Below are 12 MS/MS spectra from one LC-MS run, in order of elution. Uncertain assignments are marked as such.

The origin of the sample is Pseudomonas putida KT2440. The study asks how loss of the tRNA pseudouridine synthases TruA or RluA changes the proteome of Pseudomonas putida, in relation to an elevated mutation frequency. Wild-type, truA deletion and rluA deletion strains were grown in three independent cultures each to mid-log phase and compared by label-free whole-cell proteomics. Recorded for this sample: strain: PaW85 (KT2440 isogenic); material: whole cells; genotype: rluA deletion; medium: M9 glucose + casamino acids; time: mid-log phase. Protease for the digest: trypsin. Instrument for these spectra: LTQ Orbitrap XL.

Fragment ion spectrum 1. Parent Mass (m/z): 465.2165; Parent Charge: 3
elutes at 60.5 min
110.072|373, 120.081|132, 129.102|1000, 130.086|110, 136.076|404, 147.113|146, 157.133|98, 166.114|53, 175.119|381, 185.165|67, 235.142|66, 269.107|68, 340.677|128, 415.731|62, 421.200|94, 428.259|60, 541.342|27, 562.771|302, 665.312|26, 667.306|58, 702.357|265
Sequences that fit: {"MHSELDAYDRR as its M+1 isotope": "75%"}
Peaks accounted for:
  110.07 imm H
  136.08 imm Y
  166.11 y2++
  175.12 y1
  269.11 b2
  340.68 y5++
  421.20 y10+++
  562.77 y9++

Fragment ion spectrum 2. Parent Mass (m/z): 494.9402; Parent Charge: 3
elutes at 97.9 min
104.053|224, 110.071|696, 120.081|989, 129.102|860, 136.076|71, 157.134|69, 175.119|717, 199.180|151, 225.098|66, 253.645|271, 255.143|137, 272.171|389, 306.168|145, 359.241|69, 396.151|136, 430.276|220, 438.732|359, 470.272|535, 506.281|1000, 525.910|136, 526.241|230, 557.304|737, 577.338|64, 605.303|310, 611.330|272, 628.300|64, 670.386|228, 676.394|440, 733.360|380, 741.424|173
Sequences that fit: {"AQANAATLAISPTPR as its M+1 isotope": "98%"}
Matched intensity: 29%
Source protein: Uncharacterized protein (PP_1961, Q88LH1)
Residues: 152-166
Protein's organism: Pseudomonas putida
Peaks accounted for:
  175.12 y1
  255.14 y2-NH3
  272.17 y2
  470.27 y4
  557.30 y5
  628.30 b7
  670.39 y6
  741.42 y7

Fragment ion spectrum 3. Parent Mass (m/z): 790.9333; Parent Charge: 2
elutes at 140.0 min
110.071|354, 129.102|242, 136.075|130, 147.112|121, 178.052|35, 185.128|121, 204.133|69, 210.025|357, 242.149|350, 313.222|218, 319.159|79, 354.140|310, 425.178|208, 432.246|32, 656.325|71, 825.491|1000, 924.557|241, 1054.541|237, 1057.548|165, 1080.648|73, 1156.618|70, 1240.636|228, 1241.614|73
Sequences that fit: {"LAGVSVTTASYVIN[Deamidated]GK": "98%"}
Matched intensity: 34%
Source protein: Catabolite repressor-activator, DNA-binding transcriptional dual regulator (cra, Q88PQ6)
Residues: 9-24
Protein's organism: Pseudomonas putida
Peaks accounted for:
  129.10 y1-H2O
  136.08 imm Y
  147.11 y1
  185.13 b2
  204.13 y2
  242.15 b3
  319.16 y3
  432.25 y4
  1054.54 y10
  1240.64 y12

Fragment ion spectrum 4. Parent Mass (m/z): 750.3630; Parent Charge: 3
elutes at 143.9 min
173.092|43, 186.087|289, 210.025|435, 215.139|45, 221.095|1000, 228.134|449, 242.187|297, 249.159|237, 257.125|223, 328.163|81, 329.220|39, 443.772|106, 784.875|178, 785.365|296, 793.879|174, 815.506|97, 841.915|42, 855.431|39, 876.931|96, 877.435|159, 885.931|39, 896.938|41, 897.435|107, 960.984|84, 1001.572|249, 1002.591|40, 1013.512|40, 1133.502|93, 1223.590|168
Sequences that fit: {"LKSPWENSATEQNTIAAGQMA as its M+2 isotope": "90%"}
Matched intensity: 59%
Source protein: Uncharacterized protein (PP_1795, Q88LY1)
Residues: 275-295
Protein's organism: Pseudomonas putida
Peaks accounted for:
  173.09 internal AT
  186.09 internal GQ
  215.14 internal TI
  221.10 y2
  242.19 b2
  257.13 internal AGQ
  328.16 internal AAGQ
  329.22 b3
  784.88 b14-H2O++
  785.37 b14-NH3++
  793.88 b14++
  841.92 b15-NH3++
  855.43 b7
  876.93 b16-H2O++
  877.44 b16-NH3++
  885.93 b16++
  1013.51 b9

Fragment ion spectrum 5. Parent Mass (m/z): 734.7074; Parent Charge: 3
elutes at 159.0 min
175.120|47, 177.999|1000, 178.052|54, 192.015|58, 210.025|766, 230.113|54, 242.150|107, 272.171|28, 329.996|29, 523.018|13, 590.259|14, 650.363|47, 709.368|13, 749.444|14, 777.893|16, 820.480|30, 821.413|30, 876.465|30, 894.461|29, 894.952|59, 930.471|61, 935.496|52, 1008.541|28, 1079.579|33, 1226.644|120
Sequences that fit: {"GATLAFSHGFSIHYN[Deamidated]QVVPR": "50%", "GATLAFSHGFSIHYNQ[Deamidated]VVPR": "35%"}
Positional isomers that this scan does not fully resolve.
Source protein: Ketol-acid reductoisomerase (NADP(+)) (ilvC, Q88DZ0)
Residues: 100-119
Protein's organism: Pseudomonas putida
Peaks accounted for for the leading candidate:
  175.12 y1
  230.11 b3
  272.17 y2
  709.37 y12++
  777.89 y13++
  821.41 y14++
  876.47 y7
  894.95 y15++
  930.47 y16++

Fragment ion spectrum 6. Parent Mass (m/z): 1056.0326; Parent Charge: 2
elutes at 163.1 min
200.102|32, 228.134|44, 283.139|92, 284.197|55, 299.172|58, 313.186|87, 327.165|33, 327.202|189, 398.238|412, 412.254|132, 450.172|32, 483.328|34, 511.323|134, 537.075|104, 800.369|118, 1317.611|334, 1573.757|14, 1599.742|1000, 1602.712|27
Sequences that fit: {"VVQALPGQPLSAALEADC[Carbamidomethyl]DR as its M+1 isotope": "85%", "VVQALPGQPLTAAVEADC[Carbamidomethyl]DR as its M+1 isotope": "5%"}
Different peptides fit this precursor.
Matched intensity: 92%
Source protein: ATP phosphoribosyltransferase regulatory subunit (hisZ, Q88DD7)
Residues: 360-379
Protein's organism: Pseudomonas putida
Peaks accounted for for the leading candidate:
  200.10 internal QA
  228.13 internal VQ
  283.14 internal PGQ
  299.17 internal VQA
  313.19 internal QAL
  327.20 b3
  398.24 b4
  412.25 internal VQAL
  450.17 y3
  483.33 a5
  511.32 b5
  800.37 y15++
  1317.61 y12
  1599.74 y15

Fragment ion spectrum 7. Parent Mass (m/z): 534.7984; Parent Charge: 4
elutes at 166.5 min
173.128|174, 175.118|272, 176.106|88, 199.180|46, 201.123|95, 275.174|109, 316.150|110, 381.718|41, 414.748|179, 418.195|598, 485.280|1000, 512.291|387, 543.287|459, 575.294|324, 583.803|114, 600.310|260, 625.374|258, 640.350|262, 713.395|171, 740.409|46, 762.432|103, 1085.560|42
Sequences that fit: {"RKELESLLQEFHISHIR as its M+1 isotope": "90%"}
Matched intensity: 35%
Source protein: Lipopolysaccharide export system ATP-binding protein LptB (lptB, Q88P99)
Residues: 115-131
Protein's organism: Pseudomonas putida
Peaks accounted for:
  175.12 y1
  381.72 y6++
  512.29 y4
  575.29 y9-NH3++
  583.80 y9++
  625.37 y5
  640.35 y10++
  740.41 y12++
  762.43 y6

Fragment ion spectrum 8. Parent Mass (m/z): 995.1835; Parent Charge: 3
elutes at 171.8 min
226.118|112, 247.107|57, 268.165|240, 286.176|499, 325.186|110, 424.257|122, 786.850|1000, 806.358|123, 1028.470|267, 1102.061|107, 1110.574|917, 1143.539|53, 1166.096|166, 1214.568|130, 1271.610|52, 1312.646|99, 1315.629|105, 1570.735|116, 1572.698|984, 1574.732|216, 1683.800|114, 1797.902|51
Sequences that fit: {"YTVGLTQPQVVIINNAGTAHVGEFGGPDK as its M+1 isotope": "60%"}
Peaks accounted for:
  247.11 b2-H2O
  325.19 internal PQV
  424.26 internal PQVV
  806.36 y8
  1102.06 y22-NH3++
  1110.57 y22++
  1166.10 y23-NH3++
  1214.57 y12
  1271.61 y13
  1570.74 y16
  1683.80 y17

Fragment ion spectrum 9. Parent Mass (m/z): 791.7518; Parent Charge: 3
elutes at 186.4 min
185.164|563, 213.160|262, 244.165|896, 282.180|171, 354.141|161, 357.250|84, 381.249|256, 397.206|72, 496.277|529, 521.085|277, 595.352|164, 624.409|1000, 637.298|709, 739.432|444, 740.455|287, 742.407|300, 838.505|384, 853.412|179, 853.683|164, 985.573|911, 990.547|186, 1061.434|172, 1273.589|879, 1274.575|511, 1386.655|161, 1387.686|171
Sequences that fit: {"VLDC[Carbamidomethyl]LRN[Deamidated]GTNEIFVDPALVPK as its M+2 isotope": "75%", "VLDC[Carbamidomethyl]LRNGTN[Deamidated]EIFVDPALVPK as its M+2 isotope": "10%"}
Source protein: Quinolinate synthase (nadA, A5VZW1)
Residues: 309-329
Protein's organism: Pseudomonas putida
Peaks accounted for for the leading candidate:
  185.16 a2
  213.16 b2
  244.17 y2
  282.18 internal PAL
  381.25 internal PALV
  397.21 internal DPAL
  624.41 y6
  637.30 b11++
  739.43 y7
  838.51 y8
  985.57 y9
  1273.59 b11
  1386.66 b12

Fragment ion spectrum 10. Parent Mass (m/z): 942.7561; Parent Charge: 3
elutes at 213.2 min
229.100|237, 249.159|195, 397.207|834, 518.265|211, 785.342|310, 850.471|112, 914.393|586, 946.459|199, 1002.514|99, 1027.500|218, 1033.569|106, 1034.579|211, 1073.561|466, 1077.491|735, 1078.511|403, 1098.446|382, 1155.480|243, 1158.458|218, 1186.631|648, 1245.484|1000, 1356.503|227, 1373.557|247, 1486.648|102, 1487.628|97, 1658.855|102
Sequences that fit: {"IYANEGVAQMLFLESDEEC[Carbamidomethyl]EVSYK as its M+2 isotope": "85%"}
Matched intensity: 54%
Source protein: dCTP deaminase (dcd, A0A177SHM9)
Residues: 148-171
Protein's organism: Pseudomonas putida
Peaks accounted for:
  249.16 a2
  397.21 y3
  785.34 y6
  914.39 y7
  946.46 b9
  1077.49 b10
  1158.46 y9
  1245.48 y10
  1356.50 y11-H2O
  1487.63 y12

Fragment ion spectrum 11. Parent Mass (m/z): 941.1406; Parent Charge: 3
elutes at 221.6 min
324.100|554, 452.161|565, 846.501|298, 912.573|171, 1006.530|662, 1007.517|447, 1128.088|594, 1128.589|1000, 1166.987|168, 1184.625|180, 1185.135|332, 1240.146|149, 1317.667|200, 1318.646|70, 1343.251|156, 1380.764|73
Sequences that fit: {"YC[Carbamidomethyl]QIGSVPLSHFLSSEQIEQIVER as its M+2 isotope": "60%"}
Peaks accounted for:
  324.10 b2
  452.16 b3
  1006.53 y17++
  1128.09 y20++
  1128.59 y20++ M+1
  1184.63 y21++
  1185.14 y21++ M+1
  1240.15 y22-NH3++
  1317.67 y11

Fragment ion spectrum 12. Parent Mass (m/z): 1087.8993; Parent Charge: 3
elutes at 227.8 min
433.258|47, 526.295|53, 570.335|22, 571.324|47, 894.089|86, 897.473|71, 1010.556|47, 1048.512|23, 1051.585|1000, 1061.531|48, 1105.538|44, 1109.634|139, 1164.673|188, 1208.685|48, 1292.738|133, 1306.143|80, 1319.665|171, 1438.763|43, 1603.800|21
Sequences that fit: {"YLRPFDNQATLFDGSQLQLPAELAGAGPIR as its M+3 isotope": "35%", "YLRPFDNQATLFDGSQ[Deamidated]LQLPAELAGAGPIR as its M+2 isotope": "20%"}
A deamidated peptide is hard to tell from a heavier isotope of the unmodified one.
Peaks accounted for for the leading candidate:
  433.26 b3
  526.30 y11++
  570.34 y6
  1051.59 y11
  1105.54 b9
  1164.67 y12
  1292.74 y13
  1319.67 b11